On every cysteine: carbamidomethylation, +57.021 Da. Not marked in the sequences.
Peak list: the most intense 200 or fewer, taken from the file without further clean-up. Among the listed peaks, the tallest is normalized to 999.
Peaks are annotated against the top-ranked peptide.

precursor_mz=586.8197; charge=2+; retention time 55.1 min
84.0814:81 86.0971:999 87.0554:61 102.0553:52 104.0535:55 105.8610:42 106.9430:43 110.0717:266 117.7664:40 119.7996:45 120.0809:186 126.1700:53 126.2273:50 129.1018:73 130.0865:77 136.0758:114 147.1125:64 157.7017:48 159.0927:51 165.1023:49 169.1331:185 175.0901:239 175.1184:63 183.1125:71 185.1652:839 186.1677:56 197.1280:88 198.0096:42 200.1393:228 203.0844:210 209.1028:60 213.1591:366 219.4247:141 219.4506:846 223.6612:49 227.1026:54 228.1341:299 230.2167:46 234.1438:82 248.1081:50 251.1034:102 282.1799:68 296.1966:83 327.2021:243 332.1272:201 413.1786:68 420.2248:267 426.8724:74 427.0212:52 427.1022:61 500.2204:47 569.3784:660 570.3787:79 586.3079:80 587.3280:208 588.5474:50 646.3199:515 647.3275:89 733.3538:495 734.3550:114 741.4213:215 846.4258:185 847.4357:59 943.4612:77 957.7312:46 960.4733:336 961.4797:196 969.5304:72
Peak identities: 147.1125 is y1, 234.1438 is y2, 420.2248 is y3, 646.3199 is y5, 733.3538 is y6, 846.4258 is y7, 960.4733 is y8, 213.1591 is b2, 327.2021 is b3, 129.1018 is y1-H2O, 130.0865 is y1-NH3, 943.4612 is y8-NH3, 185.1652 is a2, 200.1393 is internal-LN-CO, 227.1026 is internal-PE, 228.1341 is internal-LN, 413.1786 is internal-PEW, 84.0814 is immonium K-NH3, 86.0971 is immonium L/I, 87.0554 is immonium N, 102.0553 is immonium E, 159.0927 is immonium W, 186.1677 is a2 iso1, 647.3275 is y5 iso1, 734.3550 is y6 iso1, 847.4357 is y7 iso1, 961.4797 is y8 iso1
ID: VLNLSPEWSK
P(correct): 99%
Other candidates: nothing close
Share of listed intensity explained: 54%
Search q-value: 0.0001
Protein: Fasciclin-3 (Fas3, P15278)
Residues: 60-69
Precursor neutral mass: 1171.625 Da

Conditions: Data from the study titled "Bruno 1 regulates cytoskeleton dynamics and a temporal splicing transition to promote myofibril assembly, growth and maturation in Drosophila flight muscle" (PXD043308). The analysed material came from Drosophila melanogaster. Recorded for this sample: material: flight muscle. Proteolytic enzyme: trypsin. Acquisition: HCD on Q Exactive HF.